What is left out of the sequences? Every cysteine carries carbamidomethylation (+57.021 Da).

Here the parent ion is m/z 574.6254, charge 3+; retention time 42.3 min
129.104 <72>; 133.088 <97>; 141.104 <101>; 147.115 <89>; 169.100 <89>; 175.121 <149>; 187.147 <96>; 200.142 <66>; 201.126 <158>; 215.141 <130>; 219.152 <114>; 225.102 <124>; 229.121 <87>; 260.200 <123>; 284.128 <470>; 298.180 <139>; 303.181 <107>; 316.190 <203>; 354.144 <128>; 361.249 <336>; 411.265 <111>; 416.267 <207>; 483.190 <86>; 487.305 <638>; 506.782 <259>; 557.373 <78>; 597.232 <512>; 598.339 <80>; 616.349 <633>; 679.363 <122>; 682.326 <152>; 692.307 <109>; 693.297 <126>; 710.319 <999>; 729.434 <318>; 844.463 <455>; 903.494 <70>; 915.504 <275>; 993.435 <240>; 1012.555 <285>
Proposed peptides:
1. SHEENLPADLEALQR (99%)
Chemical formula: C72H116N22O27 | Share of listed intensity explained: 79% | Bonds covered: 13 of 14 | Observed mass: 1720.854 Da
Fragment annotation: 175.121 = y1; 303.181 = y2; 416.267 = y3; 487.305 = y4; 616.349 = y5; 729.434 = y6; 844.463 = y7; 915.504 = y8; 1012.555 = y9; 506.782 = y9^2+; 225.102 = b2; 354.144 = b3; 483.190 = b4; 597.232 = b5; 710.319 = b6; 993.435 = b9; 598.339 = y5-H2O; 692.307 = b6-H2O; 693.297 = b6-NH3; 682.326 = a6; 141.104 = internal PA-CO; 169.100 = internal PA; 201.126 = internal DL-CO; 229.121 = internal DL; 284.128 = internal PAD

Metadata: Origin (species): Homo sapiens. Which fragmentation method? HCD.